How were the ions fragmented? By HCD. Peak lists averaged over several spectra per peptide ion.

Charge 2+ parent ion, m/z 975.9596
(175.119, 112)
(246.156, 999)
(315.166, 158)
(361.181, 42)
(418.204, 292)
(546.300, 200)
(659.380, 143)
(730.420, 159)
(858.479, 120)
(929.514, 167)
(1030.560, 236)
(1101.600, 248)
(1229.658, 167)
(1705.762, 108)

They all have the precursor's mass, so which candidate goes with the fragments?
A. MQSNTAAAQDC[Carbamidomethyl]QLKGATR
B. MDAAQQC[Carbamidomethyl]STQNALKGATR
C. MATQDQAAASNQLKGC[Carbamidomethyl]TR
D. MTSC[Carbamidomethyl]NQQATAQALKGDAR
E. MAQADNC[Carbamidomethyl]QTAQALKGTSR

The answer is D, MTSC[Carbamidomethyl]NQQATAQALKGDAR. Matched b and y fragment ions: 1 for A, 1 for B, 1 for C, 13 for D and 1 for E.

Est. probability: 0.99
Peaks accounted for: y1 at 175.119; y2 at 246.156; y3 at 361.181; y4 at 418.204; y5 at 546.300; y6 at 659.380; y7 at 730.420; y8 at 858.479; y9 at 929.514; y10 at 1030.560; y11 at 1101.600; y12 at 1229.658; b16 at 1705.762